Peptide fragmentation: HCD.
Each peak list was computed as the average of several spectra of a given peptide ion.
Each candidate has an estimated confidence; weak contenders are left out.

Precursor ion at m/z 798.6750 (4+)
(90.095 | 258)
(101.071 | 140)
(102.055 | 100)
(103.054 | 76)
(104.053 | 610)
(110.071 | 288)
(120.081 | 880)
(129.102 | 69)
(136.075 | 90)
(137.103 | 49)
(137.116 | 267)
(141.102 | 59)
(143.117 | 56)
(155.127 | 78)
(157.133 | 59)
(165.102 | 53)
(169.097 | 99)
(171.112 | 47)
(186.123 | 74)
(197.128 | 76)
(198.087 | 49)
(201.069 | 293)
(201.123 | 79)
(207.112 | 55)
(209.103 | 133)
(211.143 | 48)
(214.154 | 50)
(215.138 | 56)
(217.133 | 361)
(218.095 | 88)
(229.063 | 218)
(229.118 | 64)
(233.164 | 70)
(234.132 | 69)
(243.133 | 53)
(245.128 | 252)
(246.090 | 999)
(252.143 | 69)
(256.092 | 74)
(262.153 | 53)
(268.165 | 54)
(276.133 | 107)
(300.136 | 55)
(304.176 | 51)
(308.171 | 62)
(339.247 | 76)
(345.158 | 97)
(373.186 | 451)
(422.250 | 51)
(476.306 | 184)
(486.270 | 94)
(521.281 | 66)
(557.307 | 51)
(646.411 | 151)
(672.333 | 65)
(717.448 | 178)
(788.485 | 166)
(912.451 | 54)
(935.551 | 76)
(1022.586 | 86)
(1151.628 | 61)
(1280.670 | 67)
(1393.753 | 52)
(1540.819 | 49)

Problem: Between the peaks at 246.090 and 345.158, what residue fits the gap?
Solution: Subtraction gives 99.068, which matches the residue mass of valine (V) (99.068).

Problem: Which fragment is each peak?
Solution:
- imm Q, 101.07
- imm E, 102.06
- imm M, 104.05
- imm H, 110.07
- imm F, 120.08
- y1-H2O, 137.12
- GL-CO internal, 143.12
- y1, 155.13
- GL internal, 171.11
- VP internal, 197.13
- LD-CO internal, 201.12
- HA internal, 209.10
- LE-CO internal, 215.14
- PF-CO internal, 217.13
- a2, 218.10
- b2-NH3, 229.06
- LD internal, 229.12
- LE internal, 243.13
- PF internal, 245.13
- b2, 246.09
- DK[Label:13C(6)15N(2)] internal, 252.14
- FQ internal, 276.13
- GLH internal, 308.17
- y3, 339.25
- b3, 345.16
- PFQ internal, 373.19
- y4, 476.31
- PFQL internal, 486.27
- PFQLA internal, 557.31
- y6, 646.41
- PFQLAD internal, 672.33
- y7, 717.45
- y8, 788.49
- y9, 935.55
- y10, 1022.59
- y11, 1151.63
- y12, 1280.67
- y13, 1393.75
- y14, 1540.82

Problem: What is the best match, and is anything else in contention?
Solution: MNVPFQLADSALDK[Label:13C(6)15N(2)]LFLEESFAAGLHALK[Label:13C(6)15N(2)] [99%]

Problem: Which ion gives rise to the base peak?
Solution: m/z 246.090 is b2: the first 2 residues (MN), charge 1+.

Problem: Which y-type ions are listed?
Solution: y1, y3, y4, y6, y7, y8, y9, y10, y11, y12, y13 and y14.